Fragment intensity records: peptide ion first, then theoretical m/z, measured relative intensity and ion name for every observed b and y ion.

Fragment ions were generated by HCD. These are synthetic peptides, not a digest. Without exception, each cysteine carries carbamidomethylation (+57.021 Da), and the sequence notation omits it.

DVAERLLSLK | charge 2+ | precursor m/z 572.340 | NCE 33
[147.113, 100] y_1; [215.103, 27] b_2; [260.197, 29] y_2; [286.140, 6] b_3
[347.229, 30] y_3; [365.253, 3] y_6++; [399.229, 3] b_7++; [429.774, 2] y_7++
[442.745, 3] b_8++; [460.313, 5] y_4; [465.293, 23] y_8++; [514.827, 47] y_9++
[571.283, 8] b_5; [684.367, 10] b_6; [729.498, 4] y_6; [797.452, 26] b_7
[858.541, 6] y_7; [884.484, 41] b_8; [929.578, 38] y_8; [997.568, 34] b_9

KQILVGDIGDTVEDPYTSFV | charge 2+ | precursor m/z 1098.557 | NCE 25
[265.155, 25] y_2; [352.187, 10] y_3; [370.245, 18] b_3; [453.234, 25] y_4
[483.329, 22] b_4; [582.397, 58] b_5; [616.298, 2] y_5; [639.419, 8] b_6
[713.350, 100] y_6; [742.386, 10] b_14++; [754.446, 20] b_7; [790.912, 12] b_15++
[828.377, 27] y_7; [867.530, 38] b_8; [872.444, 22] b_16++; [922.967, 45] b_17++
[924.551, 8] b_9; [966.483, 27] b_18++; [1039.578, 15] b_10; [1040.018, 25] b_19++
[1056.488, 5] y_9; [1140.626, 12] b_11; [1157.536, 5] y_10; [1239.694, 25] b_12
[1329.584, 8] y_12; [1368.737, 22] b_13; [1483.764, 22] b_14

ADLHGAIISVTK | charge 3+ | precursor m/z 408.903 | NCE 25
[147.113, 10] y_1; [187.071, 6] b_2; [217.634, 4] y_4++; [248.160, 38] y_2
[274.176, 9] y_5++; [283.140, 2] b_6++; [339.682, 2] b_7++; [347.229, 12] y_3
[434.261, 100] y_4; [437.214, 4] b_4; [463.277, 23] y_9++; [494.236, 8] b_5
[519.819, 17] y_10++; [547.345, 40] y_5; [565.273, 53] b_6; [577.332, 37] y_11++
[660.429, 4] y_6; [678.357, 69] b_7; [731.466, 2] y_7; [788.488, 13] y_8
[791.441, 4] b_8

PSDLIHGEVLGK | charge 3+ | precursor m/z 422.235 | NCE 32
[147.113, 51] y_1; [185.092, 14] b_2; [204.134, 100] y_2; [300.119, 53] b_3
[317.218, 41] y_3; [332.177, 17] b_6++; [360.687, 14] b_7++; [370.208, 76] y_7++
[413.203, 54] b_4; [416.287, 19] y_4; [425.209, 82] b_8++; [426.751, 17] y_8++
[474.743, 19] b_9++; [483.293, 11] y_9++; [526.287, 15] b_5; [540.806, 12] y_10++
[545.329, 8] y_5; [584.322, 42] y_11++; [602.351, 80] y_6; [663.346, 5] b_6
[720.367, 2] b_7; [739.410, 77] y_7; [849.410, 18] b_8; [852.494, 16] y_8
[948.479, 10] b_9

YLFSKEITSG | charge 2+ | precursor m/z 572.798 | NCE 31
[163.071, 68] y_2; [264.119, 17] y_3; [277.155, 98] b_2; [377.203, 2] y_4
[424.223, 7] b_3; [434.724, 3] y_8++; [506.246, 4] y_5; [511.255, 3] b_4
[634.341, 20] y_6; [639.350, 4] b_5; [721.373, 44] y_7; [768.393, 19] b_6
[868.441, 100] y_8; [881.477, 12] b_7; [981.525, 12] y_9; [982.524, 12] b_8

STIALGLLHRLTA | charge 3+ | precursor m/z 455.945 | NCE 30
[189.087, 43] b_2; [191.103, 5] y_2; [299.177, 11] y_5++; [302.171, 4] b_3
[355.719, 14] y_6++; [373.208, 3] b_4; [412.261, 11] y_7++; [440.772, 54] y_8++
[460.288, 22] y_4; [497.314, 65] y_9++; [532.832, 100] y_10++; [589.374, 52] y_11++
[597.347, 67] y_5; [639.898, 5] y_12++; [710.431, 52] y_6; [823.515, 12] y_7
[880.536, 58] y_8; [993.620, 15] y_9; [1064.657, 7] y_10

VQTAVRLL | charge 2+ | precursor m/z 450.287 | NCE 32
[132.102, 4] y_1; [228.134, 17] b_2; [245.186, 2] y_2; [329.182, 2] b_3
[401.287, 9] y_3; [500.355, 12] y_4; [571.393, 22] y_5; [672.440, 100] y_6
[800.499, 9] y_7

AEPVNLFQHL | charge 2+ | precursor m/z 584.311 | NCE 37
[132.102, 1] y_1; [201.087, 28] b_2; [269.161, 100] y_2; [298.140, 4] b_3
[397.219, 15] y_3; [484.272, 7] y_8++; [544.288, 27] y_4; [657.372, 16] y_5
[771.404, 46] b_7; [870.483, 22] y_7; [967.536, 13] y_8